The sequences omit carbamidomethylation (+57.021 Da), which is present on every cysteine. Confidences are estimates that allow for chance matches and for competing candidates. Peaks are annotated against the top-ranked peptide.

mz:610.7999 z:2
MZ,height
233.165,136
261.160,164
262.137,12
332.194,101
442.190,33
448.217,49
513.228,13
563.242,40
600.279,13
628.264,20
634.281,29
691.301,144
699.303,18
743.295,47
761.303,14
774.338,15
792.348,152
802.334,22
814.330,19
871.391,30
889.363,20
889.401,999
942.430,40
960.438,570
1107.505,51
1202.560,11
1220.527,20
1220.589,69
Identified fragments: 262.137 y2 +DK, 448.217 y3 +W, 563.242 y4 +D, 634.281 y5 +A, 691.301 y6 +G, 792.348 y7 +T, 889.401 y8 +P, 960.438 y9 +A, 1107.505 y10 +F, 261.160 b2 +LF, 332.194 b3 +A, 774.338 y7-H2O, 871.391 y8-H2O, 942.430 y9-H2O, 233.165 a2, 1220.589 precursor, 442.190 int(PTGAD)
Best match: LFAPTGADWDK, probability 99%
Chemical formula: C57H81N13O17 | Error: -1.7 ppm | Backbone bonds with an ion: 9 of 10 | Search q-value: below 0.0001 | From protein: 3-isopropylmalate dehydratase large subunit (leuC, B2UPW8) | Residues: 247-257 | Precursor neutral mass: 1219.585 Da | Residues the ladder does not order: D10-K11

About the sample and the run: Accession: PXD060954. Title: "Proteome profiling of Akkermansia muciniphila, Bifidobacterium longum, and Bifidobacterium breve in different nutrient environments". This sample is of Akkermansia muciniphila ATCC BAA-835 origin. Recorded for this sample: strain: ATCC BAA-835; treatment: monoculture; medium: BHI base medium; material: cell pellet; time: 24 h. Proteins were digested with trypsin. Spectrometer: timsTOF Pro.